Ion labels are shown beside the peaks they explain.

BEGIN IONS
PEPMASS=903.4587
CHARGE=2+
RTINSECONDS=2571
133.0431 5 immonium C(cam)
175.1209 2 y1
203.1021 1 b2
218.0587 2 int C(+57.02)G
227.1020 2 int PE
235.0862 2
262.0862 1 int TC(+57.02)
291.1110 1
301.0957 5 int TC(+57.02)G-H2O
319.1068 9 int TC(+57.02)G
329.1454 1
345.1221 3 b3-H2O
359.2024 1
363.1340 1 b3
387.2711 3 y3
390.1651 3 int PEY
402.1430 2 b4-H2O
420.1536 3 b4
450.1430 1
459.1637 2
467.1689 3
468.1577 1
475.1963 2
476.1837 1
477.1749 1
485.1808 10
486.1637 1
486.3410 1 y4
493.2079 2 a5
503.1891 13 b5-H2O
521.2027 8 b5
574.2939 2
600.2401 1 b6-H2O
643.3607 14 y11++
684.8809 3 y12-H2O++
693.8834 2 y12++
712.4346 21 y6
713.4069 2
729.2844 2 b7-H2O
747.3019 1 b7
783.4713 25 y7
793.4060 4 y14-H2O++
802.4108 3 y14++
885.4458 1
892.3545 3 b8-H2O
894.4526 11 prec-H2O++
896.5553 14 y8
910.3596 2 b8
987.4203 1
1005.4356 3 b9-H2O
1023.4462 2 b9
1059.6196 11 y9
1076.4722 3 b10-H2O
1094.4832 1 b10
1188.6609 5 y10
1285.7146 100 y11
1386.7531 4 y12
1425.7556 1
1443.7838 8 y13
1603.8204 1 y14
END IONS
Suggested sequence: TTC(+57.02)GTPEYIAPEVLVR (99%)
Chemical formula: C79H128N20O26S | Error: -0.0 ppm | Explained intensity: 90%

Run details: The sample: run type: standard. Fragmentation technique: HCD. Origin: chemical peptide synthesis.